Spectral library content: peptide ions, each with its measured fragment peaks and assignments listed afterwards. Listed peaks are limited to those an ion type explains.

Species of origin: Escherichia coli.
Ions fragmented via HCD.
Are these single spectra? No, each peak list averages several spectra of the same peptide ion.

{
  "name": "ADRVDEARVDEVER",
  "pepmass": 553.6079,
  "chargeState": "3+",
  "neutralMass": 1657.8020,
  "mz": [158.092,159.076,175.119,187.071,304.161,343.171,403.230,442.240,457.228,487.257,491.586,532.272,551.778,557.268,564.276,609.291,628.798,647.299,658.827,742.852,746.366,896.423],
  "intensity": [18,6,100,8,7,12,17,14,10,95,27,33,34,53,28,11,17,22,14,18,18,8],
  "ion": ["y1-NH3","a2","y1","b2","y2","b3","y3","b4","b8 2+","y8 2+","y12 3+","y4","y9 2+","b5","b10 2+","y10 2+","b11 2+","y5","y11 2+","b13 2+","y6","b8-NH3"]
}
Conf.: 99%

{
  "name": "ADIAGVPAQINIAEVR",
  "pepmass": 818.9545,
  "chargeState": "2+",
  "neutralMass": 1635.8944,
  "mz": [175.118,185.128,274.187,297.155,299.171,357.177,400.218,428.211,555.815,701.392,814.471,942.534,1093.600,1110.622,1266.709],
  "intensity": [7,4,8,6,3,4,7,10,7,5,5,4,3,100,8],
  "ion": ["y1","int(IA)","y2","int(PAQ)","int(NIA)","int(DIAG)","a5","b5","y10 2+","y6","y7","y8","y10-NH3","y10","y12"]
}
Conf.: 99%

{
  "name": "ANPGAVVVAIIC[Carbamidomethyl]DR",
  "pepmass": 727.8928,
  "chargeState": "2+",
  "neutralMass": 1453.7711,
  "mz": [175.119,186.088,226.119,323.135,325.187,394.172,424.256,563.262,676.346,747.383,846.452,945.520,1044.590,1115.626,1172.649,1269.701],
  "intensity": [65,23,98,22,76,21,39,27,32,70,94,100,50,21,24,20],
  "ion": ["y1","b2","int(PGA)","b4-NH3","int(PGAV)","b5-NH3","int(PGAVV)","y4","y5","y6","y7","y8","y9","y10","y11","y12"]
}
Conf.: 99%

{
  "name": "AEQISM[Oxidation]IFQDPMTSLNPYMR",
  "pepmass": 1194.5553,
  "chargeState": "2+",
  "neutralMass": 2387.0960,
  "mz": [175.119,201.087,329.145,442.229,566.276,680.319,1209.575,1324.603,1452.660,1599.722],
  "intensity": [60,25,95,25,55,23,100,28,23,35],
  "ion": ["y1","b2","b3","b4","y4","y5","y10","y11","y12","y13"]
}
Conf.: 90%
Not ruled out: AEQISMIFQDPM[Oxidation]TSLNPYMR - 10%